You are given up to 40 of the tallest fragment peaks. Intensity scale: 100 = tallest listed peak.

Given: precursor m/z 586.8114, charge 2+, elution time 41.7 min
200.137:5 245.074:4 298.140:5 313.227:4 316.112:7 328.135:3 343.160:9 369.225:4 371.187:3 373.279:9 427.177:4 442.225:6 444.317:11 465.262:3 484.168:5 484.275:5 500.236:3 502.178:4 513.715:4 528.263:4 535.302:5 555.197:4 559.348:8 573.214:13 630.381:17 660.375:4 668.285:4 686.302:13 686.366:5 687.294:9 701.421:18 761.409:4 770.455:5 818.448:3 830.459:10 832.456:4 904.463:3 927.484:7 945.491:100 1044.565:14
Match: (+57.02)-AVDEAADALLK
Confidence in the match: fairly high
Molecular formula: C50H85N13O19
Monoisotopic mass: 1171.6085 Da
Mass error: -0.2 ppm
Bonds covered: 8 of 10
Source protein: MICOS complex subunit MIC60 (IMMT, Q16891)
Location: 287-297
Protein's organism: Homo sapiens
Precursor neutral mass: 1171.608 Da
Annotated peaks:
200.137 5 a2+
245.074 4 ?
298.140 5 ?
313.227 4 ?
316.112 7 internal-DEA
328.135 3 ?
343.160 9 b3+
369.225 4 ?
371.187 3 ?
373.279 9 y3+
427.177 4 ?
442.225 6 ?
444.317 11 y4+
465.262 3 ?
484.168 5 ?
484.275 5 ?
500.236 3 ?
502.178 4 ?
513.715 4 ?
528.263 4 ?
535.302 5 ?
555.197 4 ?
559.348 8 y5+
573.214 13 ?
630.381 17 y6+
660.375 4 ?
668.285 4 ?
686.302 13 ?
686.366 5 ?
687.294 9 ?
701.421 18 y7+
761.409 4 ?
770.455 5 ?
818.448 3 ?
830.459 10 y8+
832.456 4 ?
904.463 3 ?
927.484 7 y9-H2O+
945.491 100 y9+
1044.565 14 y10+

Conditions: The sample originates from Homo sapiens. Sample conditions: strain: FreeStyle 293-F; material: cells; treatment: biotinylated GCGR agonist; dose: 1 µM; time: 10 min. Digest: trypsin.